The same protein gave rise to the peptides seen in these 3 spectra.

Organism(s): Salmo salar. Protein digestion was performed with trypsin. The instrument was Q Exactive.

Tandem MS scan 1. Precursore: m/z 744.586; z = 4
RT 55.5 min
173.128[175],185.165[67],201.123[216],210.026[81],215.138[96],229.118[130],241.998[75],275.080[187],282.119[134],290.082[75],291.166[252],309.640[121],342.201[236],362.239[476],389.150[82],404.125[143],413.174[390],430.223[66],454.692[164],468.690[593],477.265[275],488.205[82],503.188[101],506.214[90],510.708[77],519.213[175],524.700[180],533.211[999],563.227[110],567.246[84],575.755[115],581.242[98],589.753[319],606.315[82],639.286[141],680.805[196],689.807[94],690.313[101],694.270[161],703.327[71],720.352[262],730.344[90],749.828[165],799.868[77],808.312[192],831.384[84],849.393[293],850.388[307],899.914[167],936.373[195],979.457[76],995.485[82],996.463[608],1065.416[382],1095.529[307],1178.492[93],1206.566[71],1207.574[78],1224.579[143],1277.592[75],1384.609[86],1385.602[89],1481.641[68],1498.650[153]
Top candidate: GSHSHGMGGQEIVTVNC[Carbamidomethyl]EVFENEN[Deamidated]SKK
Probability: 0.90
Next best: none
Peak identities: 362.239: y3; 477.265: y4; 606.315: y5; 720.352: y6; 849.393: y7; 996.463: y8; 1095.529: y9; 1224.579: y10; 1384.609: y11; 1498.650: y12; 749.828: y12++; 282.119: b3; 506.214: b5; 563.227: b6; 694.270: b7; 808.312: b9; 936.373: b10; 468.690: b10++; 1065.416: b11; 533.211: b11++; 1178.492: b12; 589.753: b12++; 639.286: b13++; 689.807: b14++; 703.327: y6-NH3; 831.384: y7-H2O; 1206.566: y10-H2O; 488.205: b5-H2O; 524.700: b11-NH3++; 581.242: b12-NH3++; 680.805: b14-H2O++; 730.344: b15-H2O++; 173.128: VT-CO internal; 201.123: VT internal; 229.118: EV internal; 275.080: NC[Carbamidomethyl] internal; 290.082: C[Carbamidomethyl]E internal; 342.201: EIV internal; 389.150: C[Carbamidomethyl]EV internal; 404.125: NC[Carbamidomethyl]E internal; 503.188: VNC[Carbamidomethyl]E internal; 690.313: b14++ isotope; 1207.574: y10-H2O isotope; 1385.602: y11 isotope

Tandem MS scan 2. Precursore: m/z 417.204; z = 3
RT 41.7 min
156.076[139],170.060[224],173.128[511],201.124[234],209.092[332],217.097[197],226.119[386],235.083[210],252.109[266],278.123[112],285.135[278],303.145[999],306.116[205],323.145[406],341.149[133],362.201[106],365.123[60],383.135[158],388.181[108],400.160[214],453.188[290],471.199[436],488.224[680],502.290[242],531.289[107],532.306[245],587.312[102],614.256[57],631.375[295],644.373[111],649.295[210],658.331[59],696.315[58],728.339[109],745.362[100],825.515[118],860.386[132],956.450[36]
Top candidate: FNKDSGLANHF
Probability: 0.99
Next best: none
Peak identities: 303.145: y2; 488.224: y4; 658.331: y6; 745.362: y7; 860.386: y8; 649.295: b6; 285.135: y2-H2O; 400.160: y3-NH3; 471.199: y4-NH3; 728.339: y7-NH3; 323.145: ANH internal; 388.181: KDSG internal

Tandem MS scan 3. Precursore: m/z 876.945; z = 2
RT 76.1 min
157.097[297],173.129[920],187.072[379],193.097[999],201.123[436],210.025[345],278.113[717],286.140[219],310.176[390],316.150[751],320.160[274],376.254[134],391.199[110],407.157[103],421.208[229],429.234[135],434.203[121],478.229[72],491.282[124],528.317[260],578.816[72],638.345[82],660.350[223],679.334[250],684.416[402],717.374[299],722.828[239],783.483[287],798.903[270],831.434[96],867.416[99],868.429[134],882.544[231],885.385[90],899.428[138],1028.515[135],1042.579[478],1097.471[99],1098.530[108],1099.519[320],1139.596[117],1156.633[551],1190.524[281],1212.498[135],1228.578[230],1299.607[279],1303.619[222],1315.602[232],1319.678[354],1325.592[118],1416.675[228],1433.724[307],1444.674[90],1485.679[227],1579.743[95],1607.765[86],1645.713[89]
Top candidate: [Carbamyl]-LYNYNC[Carbamidomethyl]VVRPAAAAK
Probability: 0.85
Next best: none
Peak identities: 528.317: y6; 684.416: y7; 783.483: y8; 882.544: y9; 1042.579: y10; 1156.633: y11; 578.816: y11++; 1319.678: y12; 660.350: y12++; 1433.724: y13; 717.374: y13++; 798.903: y14++; 157.097: b1; 320.160: b2; 434.203: b3; 201.123: y2-NH3; 1139.596: y11-NH3; 1579.743: y14-NH3; 868.429: prec-NH3++

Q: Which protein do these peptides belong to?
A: Fetuin B (fetub, A0A1S3KK24).

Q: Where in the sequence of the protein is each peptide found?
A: LYNYNCVVRPAAAAK (126-140), FNKDSGLANHF (170-180), GSHSHGMGGQEIVTVNCEVFENENSKK (236-262).

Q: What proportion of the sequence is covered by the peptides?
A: 53 of 515 residues (10%).